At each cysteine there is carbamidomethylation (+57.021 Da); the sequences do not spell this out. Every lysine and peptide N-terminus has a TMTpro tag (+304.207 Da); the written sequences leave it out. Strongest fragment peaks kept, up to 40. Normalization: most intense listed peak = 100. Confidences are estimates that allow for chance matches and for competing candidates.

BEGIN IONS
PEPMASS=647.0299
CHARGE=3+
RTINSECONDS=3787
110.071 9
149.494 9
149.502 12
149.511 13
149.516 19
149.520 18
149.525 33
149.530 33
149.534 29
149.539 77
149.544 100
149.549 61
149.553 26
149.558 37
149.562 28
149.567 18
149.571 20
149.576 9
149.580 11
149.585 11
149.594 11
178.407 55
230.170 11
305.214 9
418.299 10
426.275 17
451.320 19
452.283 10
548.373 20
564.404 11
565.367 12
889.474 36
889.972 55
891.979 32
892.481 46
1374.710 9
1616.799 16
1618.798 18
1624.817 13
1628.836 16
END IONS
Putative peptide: FLFCSEFRPK
Confidence: 80%
Observed mass: 1938.068 Da
Annotation: cleaved tag = 305.21, y4++ = 426.28, y1 = 451.32, b1 = 452.28, y2 = 548.37, b2 = 565.37, y8 = 1374.71

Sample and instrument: The sample under study is from Homo sapiens. The sample: strain: HCT116; material: cell lysate; extract: soluble fraction after 48-58 °C heat gradient; multiplexed treatments: water control, O-acetyl-ADP-ribose, ADP-ribose, nicotinamide, NAD, AMP (1 mM each). Cleaved with trypsin. Fragmentation by HCD; spectra measured on Orbitrap Fusion Lumos.